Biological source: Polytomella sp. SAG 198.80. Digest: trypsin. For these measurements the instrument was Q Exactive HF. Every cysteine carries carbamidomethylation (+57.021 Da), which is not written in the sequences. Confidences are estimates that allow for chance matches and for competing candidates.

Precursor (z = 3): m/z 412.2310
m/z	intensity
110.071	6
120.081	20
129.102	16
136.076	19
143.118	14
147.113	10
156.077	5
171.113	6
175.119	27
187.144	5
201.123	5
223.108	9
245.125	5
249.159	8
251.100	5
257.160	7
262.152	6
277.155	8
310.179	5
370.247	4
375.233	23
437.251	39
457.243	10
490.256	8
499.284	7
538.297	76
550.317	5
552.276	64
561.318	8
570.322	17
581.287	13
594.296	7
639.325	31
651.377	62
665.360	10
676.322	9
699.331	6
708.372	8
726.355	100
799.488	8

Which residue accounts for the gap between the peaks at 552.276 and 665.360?
Difference 113.084, in line with leucine or isoleucine (L/I) (residue mass 113.084).

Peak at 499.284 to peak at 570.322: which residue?
The gap is 71.038, which matches alanine (A), residue mass 71.037.

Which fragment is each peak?
y1	175.119
y3	437.251
y4	552.276
y5	665.360
b3	257.160
b4	370.247
b5	499.284
b6	570.322
b3-H2O²⁺	120.081
b6-NH3²⁺	277.155
imm(Y)	136.076

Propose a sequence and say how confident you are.
  AGKLEALDYVR | near certain

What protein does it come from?
Sucrose phosphatase-like domain-containing protein (PPAR00522_LOCUS18702, A0A7S0YPN1, Polytomella parva), residues 433 to 443.

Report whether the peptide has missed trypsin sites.
Count: 1. Location: after K3.

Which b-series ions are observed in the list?
b3, b4, b5 and b6.